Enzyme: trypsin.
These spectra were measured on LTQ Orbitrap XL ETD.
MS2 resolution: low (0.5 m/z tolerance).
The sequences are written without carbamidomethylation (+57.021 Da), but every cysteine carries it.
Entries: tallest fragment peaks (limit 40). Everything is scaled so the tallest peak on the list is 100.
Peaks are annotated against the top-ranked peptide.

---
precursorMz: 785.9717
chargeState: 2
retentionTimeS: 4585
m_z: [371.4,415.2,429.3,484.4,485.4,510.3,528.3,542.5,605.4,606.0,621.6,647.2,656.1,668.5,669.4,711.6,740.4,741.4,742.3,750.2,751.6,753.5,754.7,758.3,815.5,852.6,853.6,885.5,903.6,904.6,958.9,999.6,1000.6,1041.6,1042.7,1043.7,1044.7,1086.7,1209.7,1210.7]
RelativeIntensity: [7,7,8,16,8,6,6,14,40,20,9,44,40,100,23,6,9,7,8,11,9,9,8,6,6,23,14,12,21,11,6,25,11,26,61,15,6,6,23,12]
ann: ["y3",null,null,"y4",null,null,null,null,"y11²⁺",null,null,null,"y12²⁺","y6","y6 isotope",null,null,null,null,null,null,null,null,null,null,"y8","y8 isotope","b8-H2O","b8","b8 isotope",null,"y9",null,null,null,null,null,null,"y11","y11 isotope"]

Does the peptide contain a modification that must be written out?
No modification to report.

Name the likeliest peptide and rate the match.
#1 FLTPIFALPSIVPR | 99%

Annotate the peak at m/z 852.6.
The peak at m/z 852.6 is y8: the last 8 residues (ALPSIVPR), charge 1+.

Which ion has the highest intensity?
Ion y6 is the peak at m/z 668.5: the last 6 residues (PSIVPR), charge 1+.

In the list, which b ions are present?
b8.